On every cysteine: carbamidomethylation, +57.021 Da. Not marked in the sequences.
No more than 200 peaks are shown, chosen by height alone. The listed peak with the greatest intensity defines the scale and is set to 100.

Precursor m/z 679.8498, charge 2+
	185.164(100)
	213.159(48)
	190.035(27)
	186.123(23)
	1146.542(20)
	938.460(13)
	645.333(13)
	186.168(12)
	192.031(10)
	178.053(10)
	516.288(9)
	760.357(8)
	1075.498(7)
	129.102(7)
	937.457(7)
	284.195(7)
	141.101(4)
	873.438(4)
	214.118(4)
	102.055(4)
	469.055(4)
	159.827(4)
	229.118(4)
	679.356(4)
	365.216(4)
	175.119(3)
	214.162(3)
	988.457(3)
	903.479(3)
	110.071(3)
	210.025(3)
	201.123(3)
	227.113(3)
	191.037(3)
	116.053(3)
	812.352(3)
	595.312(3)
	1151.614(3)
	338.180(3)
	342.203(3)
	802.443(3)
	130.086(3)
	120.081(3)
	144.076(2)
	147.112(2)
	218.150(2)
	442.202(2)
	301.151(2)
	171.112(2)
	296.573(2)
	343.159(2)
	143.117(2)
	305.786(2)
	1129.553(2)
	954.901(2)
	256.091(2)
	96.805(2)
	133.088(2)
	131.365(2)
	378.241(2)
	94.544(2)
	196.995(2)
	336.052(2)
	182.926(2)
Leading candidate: LVASDLDEGLNGR - 99%
Modified residues: none; Formula: C56H95N17O22; Theoretical neutral mass: 1357.6838 Da; Mass error: +0.9 ppm; Bond coverage: 8 of 12; Source protein: Protocadherin Fat 2 (FAT2, Q9NYQ8); Taxon: Homo sapiens; Observed mass: 1357.685 Da
Peak annotations:
mz,ion
102.055,immonium E
143.117,int. VA-CO
171.112,int. VA
175.119,y1
185.164,a2
186.168,a2+i
201.123,int. DL-CO
213.159,b2
214.162,b2+i
229.118,int. DL
284.195,b3
516.288,y5
645.333,y6
760.357,y7
873.438,y8
988.457,y9
1075.498,y10
1146.542,y11

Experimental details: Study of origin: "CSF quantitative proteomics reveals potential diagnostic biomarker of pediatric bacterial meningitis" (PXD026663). The sample was prepared from Homo sapiens. Recorded for this sample: material: cerebrospinal fluid. Protease: trypsin. Measurements were performed with Q Exactive as the instrument. Fragments with a clear isotope pattern were recalculated as singly charged ions.